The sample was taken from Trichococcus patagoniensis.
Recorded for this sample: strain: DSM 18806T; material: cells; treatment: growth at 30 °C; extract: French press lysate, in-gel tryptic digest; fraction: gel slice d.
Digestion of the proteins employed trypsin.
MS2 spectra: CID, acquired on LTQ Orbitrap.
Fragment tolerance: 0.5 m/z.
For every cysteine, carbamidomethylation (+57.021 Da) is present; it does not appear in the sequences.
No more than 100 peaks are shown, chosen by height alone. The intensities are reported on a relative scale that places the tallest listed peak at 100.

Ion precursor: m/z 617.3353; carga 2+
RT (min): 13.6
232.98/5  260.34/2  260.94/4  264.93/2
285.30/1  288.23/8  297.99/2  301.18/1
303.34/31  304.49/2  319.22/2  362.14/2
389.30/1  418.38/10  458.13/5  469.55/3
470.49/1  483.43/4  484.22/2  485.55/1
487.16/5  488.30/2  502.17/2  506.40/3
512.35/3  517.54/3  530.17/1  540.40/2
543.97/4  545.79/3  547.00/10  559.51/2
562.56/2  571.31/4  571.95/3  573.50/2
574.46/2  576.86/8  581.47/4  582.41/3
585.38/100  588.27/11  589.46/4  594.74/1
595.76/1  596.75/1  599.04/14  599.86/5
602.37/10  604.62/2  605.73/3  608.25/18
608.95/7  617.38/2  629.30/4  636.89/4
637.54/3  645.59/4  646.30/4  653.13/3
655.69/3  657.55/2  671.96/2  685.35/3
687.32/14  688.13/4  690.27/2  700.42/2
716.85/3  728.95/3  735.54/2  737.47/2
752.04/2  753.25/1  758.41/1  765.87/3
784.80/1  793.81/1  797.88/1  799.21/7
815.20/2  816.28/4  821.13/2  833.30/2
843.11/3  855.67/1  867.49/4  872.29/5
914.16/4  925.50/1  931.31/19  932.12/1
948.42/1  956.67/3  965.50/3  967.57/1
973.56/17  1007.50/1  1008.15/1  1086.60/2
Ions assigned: y2 at 303.34; y3 at 418.38; y5 at 588.27; y6 at 687.32; y8 at 872.29; y9 at 973.56; y10 at 1086.60; b2 at 260.94; b5 at 547.00; b6 at 646.30; b8 at 816.28; b9 at 931.31; y5-17 at 571.31; b4-18 at 458.13; b6-17 at 629.30; a2 at 232.98; precursor-18^2+ at 608.25; y5 13C at 589.46; y6 13C at 688.13; b9 13C at 932.12
Call: M(+15.99)ITNAVAVDKR (very high, 99%)
Mods: oxidation on M1
Chemical formula: C51H92N16O17S
Error: +1.1 ppm
Matched intensity: 35%
Bonds covered: 7 of 10
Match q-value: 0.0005
Protein: PTS system mannose-specific IIB component (C8U37_10885, A0A2T5IL17)
Protein positions: 117-127
Taxon: Trichococcus patagoniensis
Neutral mass: 1232.656 Da
Residues whose order the peaks leave open: N4-A5, A7-V8, K10-R11